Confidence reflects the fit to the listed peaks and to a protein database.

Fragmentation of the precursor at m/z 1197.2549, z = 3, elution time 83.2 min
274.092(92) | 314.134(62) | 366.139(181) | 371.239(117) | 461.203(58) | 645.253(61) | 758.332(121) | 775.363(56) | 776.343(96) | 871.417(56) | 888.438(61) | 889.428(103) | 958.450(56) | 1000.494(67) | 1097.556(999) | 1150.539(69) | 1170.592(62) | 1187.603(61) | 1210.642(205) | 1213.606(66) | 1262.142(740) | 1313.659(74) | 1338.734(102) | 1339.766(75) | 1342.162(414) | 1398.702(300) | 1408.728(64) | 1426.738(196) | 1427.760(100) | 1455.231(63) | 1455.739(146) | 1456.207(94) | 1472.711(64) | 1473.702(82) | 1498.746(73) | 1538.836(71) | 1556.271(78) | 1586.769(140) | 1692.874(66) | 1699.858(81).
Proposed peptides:
1. ETTFN[Deamidated]SLLC[Carbamidomethyl]PSGGEVSEELSLKLPPNVVEESAR - likely, 80%
2. ETTFNSLLC[Carbamidomethyl]PSGGEVSEELSLKLPPNVVEESAR selected as M+1 - unlikely, 5%
From protein: Alpha-2-macroglobulin (A2M, P01023)
Organism: Homo sapiens
Precursor neutral mass: 3588.743 Da
Assigned peaks, taking the likeliest candidate:
* 1000.494 = y9
* 1097.556 = y10
* 1210.642 = y11
* 1338.734 = y12
* 1538.836 = y14
* 1213.606 = y23²⁺
* 1262.142 = y24²⁺
* 1342.162 = y25²⁺
* 1398.702 = y26²⁺
* 1455.231 = y27²⁺
* 1498.746 = y28²⁺
* 1556.271 = y29²⁺
* 314.134 = b3-H2O
* 461.203 = b4-H2O
* 776.343 = b7-H2O
* 889.428 = b8-H2O
* 1455.739 = y27²⁺ 13C

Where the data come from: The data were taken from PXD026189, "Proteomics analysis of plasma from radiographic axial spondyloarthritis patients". Species: Homo sapiens. Sample conditions: material: depleted plasma; treatment: adalimumab; clinical group: axial spondyloarthritis, responder. For digestion, trypsin was used. Instrument used: Q Exactive HF.